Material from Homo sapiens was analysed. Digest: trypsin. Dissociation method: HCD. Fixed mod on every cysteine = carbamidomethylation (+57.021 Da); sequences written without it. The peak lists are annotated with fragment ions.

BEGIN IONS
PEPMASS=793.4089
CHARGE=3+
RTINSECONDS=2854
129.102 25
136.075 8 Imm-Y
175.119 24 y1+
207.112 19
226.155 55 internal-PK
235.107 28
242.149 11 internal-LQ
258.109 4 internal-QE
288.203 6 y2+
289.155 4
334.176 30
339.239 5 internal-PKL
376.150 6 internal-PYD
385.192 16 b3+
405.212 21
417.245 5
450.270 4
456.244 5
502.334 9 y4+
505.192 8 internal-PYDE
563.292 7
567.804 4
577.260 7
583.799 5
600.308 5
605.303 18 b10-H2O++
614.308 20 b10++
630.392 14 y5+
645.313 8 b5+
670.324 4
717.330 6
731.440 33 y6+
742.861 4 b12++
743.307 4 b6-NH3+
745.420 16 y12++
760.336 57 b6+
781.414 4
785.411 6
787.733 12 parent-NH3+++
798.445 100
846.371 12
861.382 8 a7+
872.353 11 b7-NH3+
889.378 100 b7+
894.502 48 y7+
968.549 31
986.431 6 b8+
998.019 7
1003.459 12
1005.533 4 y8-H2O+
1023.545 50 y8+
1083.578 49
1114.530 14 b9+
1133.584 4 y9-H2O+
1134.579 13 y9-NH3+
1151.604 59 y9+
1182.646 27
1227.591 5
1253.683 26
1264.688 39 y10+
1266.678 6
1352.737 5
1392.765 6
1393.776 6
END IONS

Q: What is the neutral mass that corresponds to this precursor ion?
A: The calculation (m/z − 1.00728) × 3 returns 2377.205 Da.

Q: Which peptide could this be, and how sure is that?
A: (+43.01)-ANRPYDEPKLQEYTQTILR (99%)

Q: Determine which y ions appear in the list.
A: y1, y2, y4, y5, y6, y7, y8, y9, y10 and y12.

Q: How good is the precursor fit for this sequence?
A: Compared with the calculated m/z (793.4082), the error amounts to +0.9 ppm.

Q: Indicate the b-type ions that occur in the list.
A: b3, b5, b6, b7, b8, b9, b10 and b12.

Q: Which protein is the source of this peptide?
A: Calretinin (CALB2, P22676), residues 143 to 161.